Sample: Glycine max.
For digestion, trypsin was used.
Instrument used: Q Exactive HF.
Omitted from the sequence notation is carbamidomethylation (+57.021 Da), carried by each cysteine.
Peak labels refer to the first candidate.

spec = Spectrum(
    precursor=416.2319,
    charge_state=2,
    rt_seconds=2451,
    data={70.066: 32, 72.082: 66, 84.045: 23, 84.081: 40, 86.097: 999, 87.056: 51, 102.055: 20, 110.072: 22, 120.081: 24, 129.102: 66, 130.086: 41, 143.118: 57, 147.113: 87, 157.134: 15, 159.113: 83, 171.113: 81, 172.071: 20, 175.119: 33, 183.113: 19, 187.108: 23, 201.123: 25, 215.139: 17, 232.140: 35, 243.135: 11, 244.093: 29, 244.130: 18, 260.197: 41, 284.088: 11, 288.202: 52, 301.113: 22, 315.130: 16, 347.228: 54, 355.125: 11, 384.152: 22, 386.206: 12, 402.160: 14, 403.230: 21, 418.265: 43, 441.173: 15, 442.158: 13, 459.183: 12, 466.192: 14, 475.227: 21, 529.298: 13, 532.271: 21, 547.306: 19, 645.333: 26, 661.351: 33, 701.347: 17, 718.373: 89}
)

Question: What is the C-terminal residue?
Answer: Residue: lysine (K).

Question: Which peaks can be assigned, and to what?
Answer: 84.045 imm. E-H2O | 84.081 imm. K-NH3 | 86.097 imm. L/I | 87.056 imm. N | 102.055 imm. E | 129.102 y1-H2O | 130.086 y1-NH3 | 143.118 a2 | 147.113 y1 | 171.113 b2 | 172.071 internal GN | 201.123 y4-NH3^2 | 244.093 internal NE | 260.197 y2 | 301.113 internal GNE | 315.130 internal NEA | 347.228 y3 | 402.160 internal NEAS | 418.265 y4 | 529.298 y5-H2O | 547.306 y5 | 661.351 y6 | 701.347 y7-NH3 | 718.373 y7

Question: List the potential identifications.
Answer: LGNEASIK 0.99

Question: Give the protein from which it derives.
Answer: DUF642 domain-containing protein (LOC100779277, A0A0R0IVF1), residues 153 to 160; the same sequence is also encoded elsewhere (other genes: 8).

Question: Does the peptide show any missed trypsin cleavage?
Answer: Count: 0.

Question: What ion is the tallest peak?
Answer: m/z 86.097 is due to imm. L/I, that is, the immonium ion of leucine or isoleucine.

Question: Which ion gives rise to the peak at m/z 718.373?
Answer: Peak m/z 718.373 -> y7: the last 7 residues (GNEASIK), charge 1+.